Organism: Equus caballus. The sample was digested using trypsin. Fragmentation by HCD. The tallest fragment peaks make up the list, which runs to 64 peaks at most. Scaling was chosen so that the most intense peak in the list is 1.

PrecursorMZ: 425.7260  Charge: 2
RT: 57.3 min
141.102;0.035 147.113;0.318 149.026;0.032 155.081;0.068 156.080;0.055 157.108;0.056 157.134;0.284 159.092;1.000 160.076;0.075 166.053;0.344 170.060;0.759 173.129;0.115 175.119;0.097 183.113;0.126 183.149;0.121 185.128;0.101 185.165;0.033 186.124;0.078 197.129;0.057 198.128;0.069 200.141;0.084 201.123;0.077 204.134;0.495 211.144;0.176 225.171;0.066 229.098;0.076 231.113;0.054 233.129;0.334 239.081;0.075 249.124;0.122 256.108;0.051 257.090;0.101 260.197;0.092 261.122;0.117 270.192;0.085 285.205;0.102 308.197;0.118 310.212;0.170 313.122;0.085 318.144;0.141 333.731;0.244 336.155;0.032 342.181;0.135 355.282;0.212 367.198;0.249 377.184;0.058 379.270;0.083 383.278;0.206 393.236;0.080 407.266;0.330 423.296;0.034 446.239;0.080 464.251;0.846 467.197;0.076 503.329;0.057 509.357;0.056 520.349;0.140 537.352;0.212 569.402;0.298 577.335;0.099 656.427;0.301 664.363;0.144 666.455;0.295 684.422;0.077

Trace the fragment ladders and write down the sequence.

The 2+ precursor at m/z 425.7260 corresponds to a neutral mass of 849.437 Da.

The y series is read from the C-terminus and starts from water plus a proton (19.018):
y1 147.113: +128.095 = K
y2 204.134: +57.021 = G
y3 367.198: +163.064 = Y
y4 464.251: +97.053 = P
y5 577.335: +113.084 = L/I
y6 664.363: +87.028 = S
Taking the last y ion from MH+ leaves 186.08 = W

Peptide matched to the spectrum: WSLPYGK, computed mass 849.438 Da. The ladders do not distinguish L from I.

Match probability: 0.99
Explained peaks:
- y(1), 147.113
- imm(W), 159.092
- y(2)-H2O, 186.124
- y(2), 204.134
- b(2)-H2O, 256.108
- int. PYG, 318.144
- y(3), 367.198
- y(4)-H2O, 446.239
- y(4), 464.251
- y(5), 577.335
- y(6), 664.363